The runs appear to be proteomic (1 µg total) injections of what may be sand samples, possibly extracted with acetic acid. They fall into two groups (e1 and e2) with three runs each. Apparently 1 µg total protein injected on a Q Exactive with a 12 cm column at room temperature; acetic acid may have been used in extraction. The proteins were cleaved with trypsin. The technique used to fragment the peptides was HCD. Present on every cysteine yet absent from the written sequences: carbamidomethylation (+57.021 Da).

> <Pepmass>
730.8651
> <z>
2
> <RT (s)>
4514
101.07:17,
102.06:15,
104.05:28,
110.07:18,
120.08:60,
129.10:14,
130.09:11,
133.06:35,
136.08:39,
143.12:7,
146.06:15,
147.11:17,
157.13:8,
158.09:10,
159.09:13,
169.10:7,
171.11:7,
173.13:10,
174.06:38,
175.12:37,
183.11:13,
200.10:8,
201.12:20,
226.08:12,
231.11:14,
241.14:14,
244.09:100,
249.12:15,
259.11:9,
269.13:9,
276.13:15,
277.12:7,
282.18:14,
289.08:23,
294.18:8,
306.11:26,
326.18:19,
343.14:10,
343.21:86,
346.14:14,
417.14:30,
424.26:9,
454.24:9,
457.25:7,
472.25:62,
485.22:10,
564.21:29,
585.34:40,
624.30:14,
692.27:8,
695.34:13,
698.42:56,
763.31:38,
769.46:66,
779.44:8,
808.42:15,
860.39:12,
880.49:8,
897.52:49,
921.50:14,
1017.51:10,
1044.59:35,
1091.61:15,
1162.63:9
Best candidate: [Acetyl]-MDQFQALIEPAR - almost certain
Modified residues: acetylation on the N-terminus; Elemental formula: C64H101N17O20S; Precursor error: +1.8 ppm; Matched intensity: 64%; Backbone bonds with an ion: 10 of 11; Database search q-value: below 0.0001; Precursor neutral mass: 1459.716 Da; Residues the ladder does not order: P10-A11
Peak assignments: 101.07 [imm(Q)], 102.06 [imm(E)], 104.05 [imm(M)], 120.08 [imm(F)], 146.06 [a(1)], 158.09 [y(1)-NH3], 169.10 [int. PA], 174.06 [b(1)], 175.12 [y(1)], 200.10 [int. QA], 244.09 [int. DQ], 276.13 [int. QF], 289.08 [b(2)], 326.18 [y(3)-NH3], 343.21 [y(3)], 417.14 [b(3)], 454.24 [y(4)-H2O], 472.25 [y(4)], 564.21 [b(4)], 585.34 [y(5)], 692.27 [b(5)], 698.42 [y(6)], 763.31 [b(6)], 769.46 [y(7)], 880.49 [y(8)-NH3], 897.52 [y(8)], 1044.59 [y(9)]